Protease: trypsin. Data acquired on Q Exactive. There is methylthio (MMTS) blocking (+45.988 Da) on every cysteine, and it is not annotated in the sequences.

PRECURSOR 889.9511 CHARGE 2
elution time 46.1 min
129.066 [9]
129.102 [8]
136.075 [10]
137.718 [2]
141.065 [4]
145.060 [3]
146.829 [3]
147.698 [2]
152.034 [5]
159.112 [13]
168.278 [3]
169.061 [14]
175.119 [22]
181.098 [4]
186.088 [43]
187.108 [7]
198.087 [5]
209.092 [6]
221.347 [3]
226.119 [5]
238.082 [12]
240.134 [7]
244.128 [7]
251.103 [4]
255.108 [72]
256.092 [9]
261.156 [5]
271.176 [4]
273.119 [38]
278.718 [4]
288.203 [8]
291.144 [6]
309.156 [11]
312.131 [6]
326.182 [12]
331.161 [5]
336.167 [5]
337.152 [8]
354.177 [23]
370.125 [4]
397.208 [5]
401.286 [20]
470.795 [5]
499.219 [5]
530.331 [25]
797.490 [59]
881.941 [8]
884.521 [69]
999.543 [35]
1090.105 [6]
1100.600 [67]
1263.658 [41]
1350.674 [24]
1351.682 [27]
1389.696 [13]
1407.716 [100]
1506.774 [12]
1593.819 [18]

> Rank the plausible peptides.
GQSVGSYTDSPGIEIIR - 0.99

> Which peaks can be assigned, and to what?
136.075 -> Imm-Y, 145.060 -> int(GS), 159.112 -> int(SV-CO), 169.061 -> b2-NH3, 175.119 -> y1, 186.088 -> b2, 187.108 -> int(SV), 226.119 -> int(SVG-H2O), 244.128 -> int(SVG), 251.103 -> int(SY), 255.108 -> b3-H2O, 256.092 -> b3-NH3, 271.176 -> y2-NH3, 273.119 -> b3, 288.203 -> y2, 331.161 -> int(SVGS), 354.177 -> b4-H2O, 397.208 -> int(PGIE), 401.286 -> y3, 499.219 -> b6-NH3, 530.331 -> y4, 797.490 -> y7, 884.521 -> y8, 999.543 -> y9, 1100.600 -> y10, 1263.658 -> y11, 1350.674 -> y12, 1351.682 -> y12 M+1, 1389.696 -> y13-H2O, 1407.716 -> y13, 1506.774 -> y14, 1593.819 -> y15

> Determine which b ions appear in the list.
b2 and b3.

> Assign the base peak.
m/z 1407.716: y13, the last 13 residues (GSYTDSPGIEIIR), charge 1+.